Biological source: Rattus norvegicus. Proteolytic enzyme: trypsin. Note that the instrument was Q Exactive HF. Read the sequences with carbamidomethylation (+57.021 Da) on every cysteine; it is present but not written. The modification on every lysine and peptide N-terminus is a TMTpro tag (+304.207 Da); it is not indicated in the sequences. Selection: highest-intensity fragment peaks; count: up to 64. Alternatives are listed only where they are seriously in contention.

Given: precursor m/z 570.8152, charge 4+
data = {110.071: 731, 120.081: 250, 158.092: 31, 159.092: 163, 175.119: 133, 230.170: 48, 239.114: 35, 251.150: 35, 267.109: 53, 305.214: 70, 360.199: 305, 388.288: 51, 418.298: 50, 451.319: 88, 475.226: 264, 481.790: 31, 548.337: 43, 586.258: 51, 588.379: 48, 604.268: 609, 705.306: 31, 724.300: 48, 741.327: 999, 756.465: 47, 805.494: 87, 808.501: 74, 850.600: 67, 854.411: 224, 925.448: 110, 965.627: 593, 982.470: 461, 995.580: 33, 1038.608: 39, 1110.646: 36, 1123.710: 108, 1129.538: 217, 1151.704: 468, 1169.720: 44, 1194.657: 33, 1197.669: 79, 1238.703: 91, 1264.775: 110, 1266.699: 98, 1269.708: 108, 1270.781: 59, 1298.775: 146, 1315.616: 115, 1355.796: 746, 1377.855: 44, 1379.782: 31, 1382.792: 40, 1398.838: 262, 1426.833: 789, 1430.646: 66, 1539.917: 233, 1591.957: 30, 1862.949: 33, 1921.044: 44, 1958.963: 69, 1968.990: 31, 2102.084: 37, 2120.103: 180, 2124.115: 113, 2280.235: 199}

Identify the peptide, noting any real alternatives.
LKDWFGALHEDANR
ID confidence: 0.99
Alternatives: none close

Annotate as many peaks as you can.
m/z 110.071: imm. H
m/z 120.081: imm. F
m/z 158.092: y_1-NH3+
m/z 159.092: imm. W
m/z 175.119: y_1+
m/z 239.114: int HE-CO
m/z 251.150: int LH
m/z 267.109: int HE
m/z 305.214: whole tag
m/z 360.199: y_3+
m/z 418.298: b_1+
m/z 475.226: y_4+
m/z 548.337: int KD
m/z 586.258: y_5-H2O+
m/z 604.268: y_5+
m/z 724.300: y_6-NH3+
m/z 741.327: y_6+
m/z 850.600: b_2+
m/z 854.411: y_7+
m/z 925.448: y_8+
m/z 965.627: b_3+
m/z 982.470: y_9+
m/z 1123.710: a_4+
m/z 1129.538: y_10+
m/z 1151.704: b_4+
m/z 1270.781: a_5+
m/z 1298.775: b_5+
m/z 1315.616: y_11+
m/z 1355.796: b_6+
m/z 1398.838: a_7+
m/z 1426.833: b_7+
m/z 1430.646: y_12+
m/z 1539.917: b_8+
m/z 1862.949: y_13+
m/z 1921.044: b_11+
m/z 2280.235: parent+